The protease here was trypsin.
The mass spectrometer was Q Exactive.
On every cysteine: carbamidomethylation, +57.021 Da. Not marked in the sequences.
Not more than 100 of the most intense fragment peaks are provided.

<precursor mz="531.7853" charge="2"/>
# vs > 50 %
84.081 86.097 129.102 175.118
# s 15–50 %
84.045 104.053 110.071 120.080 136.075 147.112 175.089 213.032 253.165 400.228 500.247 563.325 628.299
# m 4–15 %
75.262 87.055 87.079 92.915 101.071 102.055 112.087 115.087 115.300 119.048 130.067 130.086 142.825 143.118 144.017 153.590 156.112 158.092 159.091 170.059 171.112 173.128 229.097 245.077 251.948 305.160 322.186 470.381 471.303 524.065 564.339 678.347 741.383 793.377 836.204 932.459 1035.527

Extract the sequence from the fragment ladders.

With a charge of 2+, the precursor at m/z 531.7853 amounts to 1061.556 Da as a neutral molecule.

From the C-terminus, the y series, with water plus one proton (19.018) as its origin:
y1 175.118: +156.100 = R
y2 322.186: +147.068 = F
y4 563.325: +241.139 = possibly L/I + Q
y5 678.347: +115.022 = D
y6 793.377: +115.030 = D
From: last y ion; to: whole peptide (MH+); difference: 269.19 = possibly L/I + R

Reading the b ions from the N-terminus, with a proton (1.007) as the start:
b? 500.247: +499.240 = a gap (residues unknown)
b? 628.299: +128.052 = Q
b? 741.383: +113.084 = L/I
Gap between the last b ion and the whole peptide (MH+, less water): 303.17 = possibly F + R

Sequence with mass gaps: [269.19]DDQLFR. I and L are not distinguished.

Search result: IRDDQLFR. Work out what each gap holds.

269.19 = IR (calculated 269.185)
Calculated mass 1061.562 Da; observed 1061.556 Da.

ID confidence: high, 99%
Labelled peaks: {"imm(Q-17)": 84.045, "imm(L/I)": 86.097, "imm(Q)": 101.071, "imm(R-17)": 112.087, "imm(F)": 120.080, "y1-17": 158.092, "y1": 175.118, "b2-17": 253.165, "y2-17": 305.160, "y2": 322.186, "b4": 500.247, "y4": 563.325, "b5": 628.299, "y5": 678.347, "b6": 741.383, "y6": 793.377, "y7-17": 932.459}